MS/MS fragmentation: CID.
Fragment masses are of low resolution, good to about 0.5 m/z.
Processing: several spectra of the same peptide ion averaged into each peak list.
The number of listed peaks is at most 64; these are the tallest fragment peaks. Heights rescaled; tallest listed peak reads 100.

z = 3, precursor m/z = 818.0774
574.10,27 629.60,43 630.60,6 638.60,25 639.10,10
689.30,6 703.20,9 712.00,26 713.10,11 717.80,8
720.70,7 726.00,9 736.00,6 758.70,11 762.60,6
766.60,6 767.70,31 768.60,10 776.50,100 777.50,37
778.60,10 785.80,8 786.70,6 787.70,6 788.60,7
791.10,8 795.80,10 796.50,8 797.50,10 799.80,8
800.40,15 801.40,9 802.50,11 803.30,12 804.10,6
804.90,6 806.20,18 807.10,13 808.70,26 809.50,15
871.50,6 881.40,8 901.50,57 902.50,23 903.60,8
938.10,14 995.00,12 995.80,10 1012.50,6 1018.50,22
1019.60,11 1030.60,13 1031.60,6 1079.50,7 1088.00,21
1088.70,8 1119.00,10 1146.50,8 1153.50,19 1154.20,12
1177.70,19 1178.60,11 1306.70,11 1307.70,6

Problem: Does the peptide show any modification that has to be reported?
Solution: None.

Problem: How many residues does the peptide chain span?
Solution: Length: 20 residues.

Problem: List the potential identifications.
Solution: SKESREATEKEFEPLLNWMK, very high

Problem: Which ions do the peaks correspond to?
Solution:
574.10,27[b10^2] 629.60,43[b11-H2O^2] 630.60,6[unknown] 638.60,25[b11^2] 639.10,10[unknown]
689.30,6[unknown] 703.20,9[unknown] 712.00,26[b12^2] 713.10,11[unknown] 717.80,8[unknown]
720.70,7[unknown] 726.00,9[unknown] 736.00,6[unknown] 758.70,11[unknown] 762.60,6[unknown]
766.60,6[unknown] 767.70,31[b13-H2O^2] 768.60,10[unknown] 776.50,100[b13^2] 777.50,37[unknown]
778.60,10[unknown] 785.80,8[unknown] 786.70,6[unknown] 787.70,6[unknown] 788.60,7[unknown]
791.10,8[unknown] 795.80,10[unknown] 796.50,8[unknown] 797.50,10[unknown] 799.80,8[unknown]
800.40,15[unknown] 801.40,9[unknown] 802.50,11[unknown] 803.30,12[unknown] 804.10,6[unknown]
804.90,6[unknown] 806.20,18[unknown] 807.10,13[unknown] 808.70,26[unknown] 809.50,15[unknown]
871.50,6[b8-H2O] 881.40,8[b15^2] 901.50,57[y7] 902.50,23[y7 isotope] 903.60,8[unknown]
938.10,14[b16^2] 995.00,12[b17^2] 995.80,10[unknown] 1012.50,6[y8-H2O] 1018.50,22[b9]
1019.60,11[b9 isotope] 1030.60,13[y8] 1031.60,6[y8 isotope] 1079.50,7[unknown] 1088.00,21[b18^2]
1088.70,8[unknown] 1119.00,10[y18^2] 1146.50,8[b10] 1153.50,19[b19^2] 1154.20,12[unknown]
1177.70,19[y9] 1178.60,11[y9 isotope] 1306.70,11[y10] 1307.70,6[y10 isotope]